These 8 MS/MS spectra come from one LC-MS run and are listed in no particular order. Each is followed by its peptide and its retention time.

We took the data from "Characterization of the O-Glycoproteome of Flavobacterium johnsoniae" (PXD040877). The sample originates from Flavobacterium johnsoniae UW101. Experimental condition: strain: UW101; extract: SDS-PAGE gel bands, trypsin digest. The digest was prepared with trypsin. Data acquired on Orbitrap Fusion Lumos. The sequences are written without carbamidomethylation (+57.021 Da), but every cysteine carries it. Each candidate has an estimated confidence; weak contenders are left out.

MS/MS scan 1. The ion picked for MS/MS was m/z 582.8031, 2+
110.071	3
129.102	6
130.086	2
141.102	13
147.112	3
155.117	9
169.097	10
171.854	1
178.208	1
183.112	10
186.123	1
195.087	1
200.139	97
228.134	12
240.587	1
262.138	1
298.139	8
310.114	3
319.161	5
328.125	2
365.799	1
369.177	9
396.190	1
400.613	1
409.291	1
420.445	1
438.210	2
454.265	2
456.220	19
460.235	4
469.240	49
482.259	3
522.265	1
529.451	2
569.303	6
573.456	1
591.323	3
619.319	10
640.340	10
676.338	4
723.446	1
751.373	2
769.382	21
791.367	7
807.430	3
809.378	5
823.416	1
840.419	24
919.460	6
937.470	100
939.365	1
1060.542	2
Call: NIPAEAIHGDK
Confidence: 0.99
Matched peaks: 110.071 imm. H, 129.102 y1-H2O, 130.086 y1-NH3, 141.102 int. PA-CO, 147.112 y1, 169.097 int. PA, 195.087 int. HG, 200.139 a2, 228.134 b2, 262.138 y2, 298.139 int. PAE, 310.114 int. HGD, 319.161 y3, 369.177 int. PAEA, 438.210 y4-H2O, 456.220 y4, 460.235 y9-H2O++, 469.240 y9++, 482.259 int. PAEAI, 569.303 y5, 619.319 int. PAEAIH, 640.340 y6, 751.373 y7-H2O, 769.382 y7, 840.419 y8, 919.460 y9-H2O, 937.470 y9
Retention time: 23.5 min

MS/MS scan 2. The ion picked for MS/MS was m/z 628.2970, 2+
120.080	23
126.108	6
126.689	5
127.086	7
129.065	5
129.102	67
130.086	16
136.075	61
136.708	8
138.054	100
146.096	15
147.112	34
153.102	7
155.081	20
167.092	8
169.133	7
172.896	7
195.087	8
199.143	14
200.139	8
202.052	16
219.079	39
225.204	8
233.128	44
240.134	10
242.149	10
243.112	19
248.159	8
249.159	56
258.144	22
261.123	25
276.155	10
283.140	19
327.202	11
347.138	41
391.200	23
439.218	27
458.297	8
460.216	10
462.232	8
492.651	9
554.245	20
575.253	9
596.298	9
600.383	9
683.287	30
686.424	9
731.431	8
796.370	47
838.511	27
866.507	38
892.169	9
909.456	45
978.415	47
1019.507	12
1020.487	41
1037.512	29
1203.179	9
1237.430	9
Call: AM(+15.99)QLIEDYEK
Confidence: 0.99
Matched peaks: 129.102 y1-H2O, 130.086 y1-NH3, 136.075 imm. Y, 147.112 y1, 155.081 b2-CH4SO, 219.079 b2, 258.144 y2-H2O, 276.155 y2, 283.140 b3-CH4SO, 347.138 b3, 439.218 y3, 554.245 y4, 596.298 parent-CH4SO++, 683.287 y5, 796.370 y6, 909.456 y7, 1019.507 y8-H2O, 1020.487 y8-NH3, 1037.512 y8
Retention time: 30.2 min

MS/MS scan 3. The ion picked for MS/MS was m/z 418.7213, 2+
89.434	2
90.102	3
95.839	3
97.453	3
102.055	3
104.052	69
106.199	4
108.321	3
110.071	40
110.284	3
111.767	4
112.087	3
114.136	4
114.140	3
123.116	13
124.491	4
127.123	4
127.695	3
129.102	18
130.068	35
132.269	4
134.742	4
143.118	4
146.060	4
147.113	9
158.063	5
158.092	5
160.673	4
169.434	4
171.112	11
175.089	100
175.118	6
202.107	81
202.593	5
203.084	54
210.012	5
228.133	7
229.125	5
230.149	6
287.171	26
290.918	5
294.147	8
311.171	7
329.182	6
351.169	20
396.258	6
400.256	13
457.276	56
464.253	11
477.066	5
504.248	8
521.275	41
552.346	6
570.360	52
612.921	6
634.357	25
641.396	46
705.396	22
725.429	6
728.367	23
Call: MALGLGM(+15.99)K
Confidence: 0.99
Matched peaks: 104.052 imm. M, 129.102 y1-H2O, 147.113 y1, 175.089 a2, 203.084 b2, 228.133 int. GLG, 230.149 y2-CH4SO, 287.171 y3-CH4SO, 294.147 y2, 351.169 y3, 400.256 y4-CH4SO, 457.276 y5-CH4SO, 464.253 y4, 504.248 y5-NH3, 521.275 y5, 570.360 y6-CH4SO, 634.357 y6, 641.396 y7-CH4SO, 705.396 y7
Retention time: 29.9 min

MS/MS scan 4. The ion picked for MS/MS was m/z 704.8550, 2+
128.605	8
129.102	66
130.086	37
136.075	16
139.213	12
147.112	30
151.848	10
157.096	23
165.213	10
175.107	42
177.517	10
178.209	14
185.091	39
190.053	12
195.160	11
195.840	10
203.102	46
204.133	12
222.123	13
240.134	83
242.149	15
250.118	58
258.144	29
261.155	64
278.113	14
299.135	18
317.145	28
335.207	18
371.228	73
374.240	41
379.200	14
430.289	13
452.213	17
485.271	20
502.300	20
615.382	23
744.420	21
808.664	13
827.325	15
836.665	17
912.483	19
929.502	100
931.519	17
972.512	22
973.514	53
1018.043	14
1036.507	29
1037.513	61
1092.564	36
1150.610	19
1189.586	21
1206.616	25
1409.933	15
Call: TTNYGQELQINK
Confidence: 0.99
Matched peaks: 129.102 y1-H2O, 130.086 y1-NH3, 136.075 imm. Y, 147.112 y1, 175.107 a2, 185.091 b2-H2O, 203.102 b2, 242.149 int. LQ, 250.118 int. NY-CO, 261.155 y2, 278.113 int. NY, 299.135 b3-H2O, 317.145 b3, 374.240 y3, 485.271 y4-NH3, 502.300 y4, 615.382 y5, 744.420 y6, 912.483 y8-NH3, 929.502 y8, 1092.564 y9, 1189.586 y10-NH3, 1206.616 y10
Retention time: 30.4 min

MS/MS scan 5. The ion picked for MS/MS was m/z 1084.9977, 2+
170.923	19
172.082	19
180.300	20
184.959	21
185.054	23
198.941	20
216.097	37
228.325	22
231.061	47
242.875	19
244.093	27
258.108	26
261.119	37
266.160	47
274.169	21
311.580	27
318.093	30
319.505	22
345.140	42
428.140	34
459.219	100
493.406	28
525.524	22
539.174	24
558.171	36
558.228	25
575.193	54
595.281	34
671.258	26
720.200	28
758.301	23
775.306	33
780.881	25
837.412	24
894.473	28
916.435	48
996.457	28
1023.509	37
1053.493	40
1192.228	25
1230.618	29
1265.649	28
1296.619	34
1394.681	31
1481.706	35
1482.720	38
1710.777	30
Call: DDSQELSVEIHKAEEPTNQ
Confidence: 0.99
Matched peaks: 216.097 int. SQ, 231.061 b2, 244.093 y2-NH3, 258.108 int. QE, 261.119 y2, 266.160 int. HK, 318.093 b3, 345.140 y3-NH3, 428.140 b4-H2O, 459.219 y4, 558.171 b5-NH3, 575.193 b5, 775.306 b7, 916.435 y8, 1053.493 y9, 1394.681 y12, 1710.777 b15
Retention time: 35.0 min

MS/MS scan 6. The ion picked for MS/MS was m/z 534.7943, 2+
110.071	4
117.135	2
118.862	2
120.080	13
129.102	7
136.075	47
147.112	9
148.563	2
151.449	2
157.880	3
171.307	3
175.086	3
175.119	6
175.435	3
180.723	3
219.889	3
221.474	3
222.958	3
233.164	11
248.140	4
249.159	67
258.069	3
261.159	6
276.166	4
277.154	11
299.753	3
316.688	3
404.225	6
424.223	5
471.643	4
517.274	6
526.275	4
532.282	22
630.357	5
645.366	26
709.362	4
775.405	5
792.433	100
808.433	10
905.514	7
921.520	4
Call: YIFLQQTR
Confidence: 0.99
Matched peaks: 120.080 imm. F, 136.075 imm. Y, 175.119 y1, 233.164 int. IF-CO, 249.159 a2, 261.159 int. IF, 276.166 y2, 277.154 b2, 404.225 y3, 424.223 b3, 517.274 int. FLQQ, 532.282 y4, 645.366 y5, 775.405 b6-H2O, 792.433 y6, 905.514 y7
Retention time: 34.2 min

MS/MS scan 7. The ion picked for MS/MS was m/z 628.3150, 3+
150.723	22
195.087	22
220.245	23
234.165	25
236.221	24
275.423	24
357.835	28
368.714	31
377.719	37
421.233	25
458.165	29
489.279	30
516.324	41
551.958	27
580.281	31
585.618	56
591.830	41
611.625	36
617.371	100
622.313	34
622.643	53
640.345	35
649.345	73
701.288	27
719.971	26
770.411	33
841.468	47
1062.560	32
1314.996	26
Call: NDNNKDVELSHTVNRK
Confidence: 0.99
Matched peaks: 368.714 y6-H2O++, 377.719 y6++, 421.233 y7++, 458.165 b4, 516.324 y4, 551.958 y14+++, 591.830 y10++, 617.371 y5, 622.313 parent-H2O+++, 622.643 parent-NH3+++, 640.345 y11-H2O++, 649.345 y11++, 701.288 b6, 770.411 y13++, 841.468 y7
Retention time: 20.1 min

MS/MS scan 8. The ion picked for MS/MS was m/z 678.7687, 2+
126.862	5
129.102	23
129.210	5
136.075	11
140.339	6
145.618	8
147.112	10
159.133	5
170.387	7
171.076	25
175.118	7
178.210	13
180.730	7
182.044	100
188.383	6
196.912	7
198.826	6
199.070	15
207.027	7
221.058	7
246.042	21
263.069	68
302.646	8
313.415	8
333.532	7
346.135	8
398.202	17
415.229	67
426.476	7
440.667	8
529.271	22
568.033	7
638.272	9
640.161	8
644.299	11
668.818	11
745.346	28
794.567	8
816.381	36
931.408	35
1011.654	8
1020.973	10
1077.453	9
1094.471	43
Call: DM(+15.99)YDATDNPNGK
Confidence: 0.99
Matched peaks: 129.102 y1-H2O, 136.075 imm. Y, 147.112 y1, 199.070 b2-CH4SO, 263.069 b2, 398.202 y4-NH3, 415.229 y4, 529.271 y5, 644.299 y6, 745.346 y7, 816.381 y8, 931.408 y9, 1077.453 y10-NH3, 1094.471 y10
Retention time: 21.5 min